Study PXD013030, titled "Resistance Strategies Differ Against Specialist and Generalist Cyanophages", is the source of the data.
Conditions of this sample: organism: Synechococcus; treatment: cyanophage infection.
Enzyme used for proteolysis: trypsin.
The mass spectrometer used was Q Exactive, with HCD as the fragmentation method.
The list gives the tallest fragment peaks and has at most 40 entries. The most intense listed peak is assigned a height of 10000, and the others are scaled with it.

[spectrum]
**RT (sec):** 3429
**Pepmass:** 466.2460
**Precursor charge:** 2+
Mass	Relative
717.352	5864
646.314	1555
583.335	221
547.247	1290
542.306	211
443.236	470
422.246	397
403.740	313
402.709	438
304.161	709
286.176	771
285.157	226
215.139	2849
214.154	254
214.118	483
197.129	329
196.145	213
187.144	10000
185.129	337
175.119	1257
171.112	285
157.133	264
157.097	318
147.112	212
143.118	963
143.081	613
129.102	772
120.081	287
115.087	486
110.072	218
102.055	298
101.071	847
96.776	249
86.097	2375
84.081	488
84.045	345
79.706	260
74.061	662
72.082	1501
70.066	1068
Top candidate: TLAVNEER
ID confidence: 99%
PTMs: none; Formula: C38H66N12O15; Precursor mass error: +0.4 ppm; Backbone bonds with an ion: 5 of 7; Observed mass: 930.477 Da
Fragment annotation:
72.082: imm V
74.061: a1
84.045: imm E-18
86.097: imm L/I
102.055: imm E
143.118: internal AV-28
157.133: internal LA-28
171.112: internal AV
175.119: y1
185.129: internal LA
187.144: a2
197.129: b2-18
214.118: internal VN
215.139: b2
285.157: internal AVN
286.176: b3
304.161: y2
547.247: y4
646.314: y5
717.352: y6